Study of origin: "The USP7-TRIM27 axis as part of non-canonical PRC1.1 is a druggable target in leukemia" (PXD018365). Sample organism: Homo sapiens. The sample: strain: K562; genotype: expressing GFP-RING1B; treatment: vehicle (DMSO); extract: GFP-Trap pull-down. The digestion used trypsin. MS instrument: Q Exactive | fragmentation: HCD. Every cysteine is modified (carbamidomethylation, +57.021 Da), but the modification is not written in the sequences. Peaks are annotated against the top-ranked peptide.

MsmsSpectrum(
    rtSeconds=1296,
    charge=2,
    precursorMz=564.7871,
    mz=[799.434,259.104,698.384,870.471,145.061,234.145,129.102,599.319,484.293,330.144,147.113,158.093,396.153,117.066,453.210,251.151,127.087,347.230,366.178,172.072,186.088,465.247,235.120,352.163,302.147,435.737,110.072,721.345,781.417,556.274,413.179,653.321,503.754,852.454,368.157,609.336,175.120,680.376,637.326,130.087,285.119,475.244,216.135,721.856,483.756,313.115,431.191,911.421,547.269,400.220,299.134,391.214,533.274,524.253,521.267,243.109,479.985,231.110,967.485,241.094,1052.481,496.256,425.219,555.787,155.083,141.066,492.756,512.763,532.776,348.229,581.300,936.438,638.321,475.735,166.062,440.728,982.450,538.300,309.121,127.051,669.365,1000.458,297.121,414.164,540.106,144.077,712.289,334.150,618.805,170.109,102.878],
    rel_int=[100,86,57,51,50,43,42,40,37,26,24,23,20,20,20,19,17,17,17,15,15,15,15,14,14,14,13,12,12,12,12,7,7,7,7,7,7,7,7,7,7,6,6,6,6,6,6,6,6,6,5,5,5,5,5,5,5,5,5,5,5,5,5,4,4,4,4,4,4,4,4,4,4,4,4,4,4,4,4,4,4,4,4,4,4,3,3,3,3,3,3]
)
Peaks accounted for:
y7: 799.434
b3: 259.104
y6: 698.384
y8: 870.471
b2: 145.061
y2: 234.145
y1-H2O: 129.102
y5: 599.319
y4: 484.293
b4: 330.144
y1: 147.113
int. NA-CO: 158.093
a2: 117.066
int. TVDH: 453.210
int. HL: 251.151
y3: 347.230
int. DHL: 366.178
int. GN: 172.072
int. NA: 186.088
int. VDHL: 465.247
int. VDH: 352.163
a4: 302.147
y8++: 435.737
Imm-H: 110.072
y7-H2O: 781.417
precursor-NH3++: 556.274
b5-H2O: 413.179
y8-H2O: 852.454
y6-H2O: 680.376
y1-NH3: 130.087
y2-H2O: 216.135
y9-H2O++: 483.756
b4-NH3: 313.115
b5: 431.191
y7++: 400.220
y7-H2O++: 391.214
y10++: 521.267
int. GNA: 243.109
a3: 231.110
y9-NH3: 967.485
b3-H2O: 241.094
precursor-H2O++: 555.787
y9++: 492.756
y10-NH3++: 512.763
y5-H2O: 581.300
b10: 982.450
b2-H2O: 127.051
b5-NH3: 414.164
int. GN-CO: 144.077
Rank 1: SGNATVDHLSK
Posterior probability: 0.99
Mods: none | Molecular formula: C46H77N15O18 | Calculated mass: 1127.5571 Da | Share of listed intensity explained: 79% | Protein's organism: Homo sapiens | Observed mass: 1127.560 Da | Cleavage: one end was not made by the enzyme | Residues the ladder does not order: none